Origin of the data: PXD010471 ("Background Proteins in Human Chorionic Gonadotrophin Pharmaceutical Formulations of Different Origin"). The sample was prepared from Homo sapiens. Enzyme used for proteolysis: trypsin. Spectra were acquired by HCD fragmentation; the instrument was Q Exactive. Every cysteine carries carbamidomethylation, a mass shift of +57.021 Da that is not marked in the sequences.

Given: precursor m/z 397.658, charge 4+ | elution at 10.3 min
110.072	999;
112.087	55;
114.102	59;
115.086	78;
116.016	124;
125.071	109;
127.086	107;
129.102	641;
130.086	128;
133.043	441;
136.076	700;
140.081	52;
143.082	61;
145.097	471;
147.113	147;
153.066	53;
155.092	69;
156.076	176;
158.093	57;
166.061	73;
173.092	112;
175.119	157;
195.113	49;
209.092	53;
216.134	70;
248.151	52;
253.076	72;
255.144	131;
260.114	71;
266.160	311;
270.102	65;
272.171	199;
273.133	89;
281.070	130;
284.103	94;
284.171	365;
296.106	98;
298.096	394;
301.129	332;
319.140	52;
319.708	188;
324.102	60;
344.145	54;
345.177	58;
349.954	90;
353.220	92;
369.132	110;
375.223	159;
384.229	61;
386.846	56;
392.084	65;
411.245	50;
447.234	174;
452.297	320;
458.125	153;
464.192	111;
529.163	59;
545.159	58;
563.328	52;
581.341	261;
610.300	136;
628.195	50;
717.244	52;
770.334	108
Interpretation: TACHCSTCYYHK
How sure: 99%
Modifications: only the fixed ones | Formula: C65H94N20O21S3 | Monoisotopic mass: 1586.6065 Da | Explained intensity: 52% | From protein: Glycoprotein hormones alpha chain (CGA, P01215) | Protein positions: 104-115 | Taxon: Homo sapiens | Precursor neutral mass: 1586.603 Da | Stretches of unproven order: T1-A2, C3-S6
Identified fragments: imm. H at 110.072, y1-H2O at 129.102, y1-NH3 at 130.086, imm. C(cam) at 133.043, imm. Y at 136.076, a2 at 145.097, y1 at 147.113, b2 at 173.092, y2-H2O at 266.160, y2 at 284.171, int(ACH) at 369.132, y3 at 447.234, int(CHC) at 458.125, int(YYH) at 464.192, int(ACHC) at 529.163, int(CHCS) at 545.159, y4 at 610.300, b6 at 717.244, y5 at 770.334